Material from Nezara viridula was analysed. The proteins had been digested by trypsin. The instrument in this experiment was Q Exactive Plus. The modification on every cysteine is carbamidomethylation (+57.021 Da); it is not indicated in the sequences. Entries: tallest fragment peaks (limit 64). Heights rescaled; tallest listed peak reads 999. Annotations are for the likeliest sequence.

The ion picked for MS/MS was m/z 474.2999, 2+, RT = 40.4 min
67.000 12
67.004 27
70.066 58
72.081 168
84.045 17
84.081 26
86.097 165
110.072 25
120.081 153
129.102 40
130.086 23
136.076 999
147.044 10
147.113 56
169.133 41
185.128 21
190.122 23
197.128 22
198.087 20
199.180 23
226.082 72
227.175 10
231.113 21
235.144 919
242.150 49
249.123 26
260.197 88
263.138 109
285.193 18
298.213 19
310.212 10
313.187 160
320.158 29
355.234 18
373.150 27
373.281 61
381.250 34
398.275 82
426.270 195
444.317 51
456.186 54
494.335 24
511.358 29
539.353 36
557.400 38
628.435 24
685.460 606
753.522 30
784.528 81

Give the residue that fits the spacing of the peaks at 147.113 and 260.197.
With a residue mass of 113.084, leucine or isoleucine (L/I) matches the gap of 113.084.

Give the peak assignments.
y1: 147.113
y2: 260.197
y3: 373.281
y4: 444.317
y5: 557.400
y6: 628.435
y7: 685.460
y8: 784.528
b2: 263.138
b3: 320.158
y1-H2O: 129.102
y1-NH3: 130.086
a2: 235.144
internal AL: 185.128
internal LL-CO: 199.180
internal LL: 227.175
internal GAL: 242.150
internal LAL: 298.213
internal GALA: 313.187
imm. V: 72.081
imm. K-NH3: 84.081
imm. L/I: 86.097
imm. Y: 136.076

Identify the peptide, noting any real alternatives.
YVGALALLK
Probability correct: 99%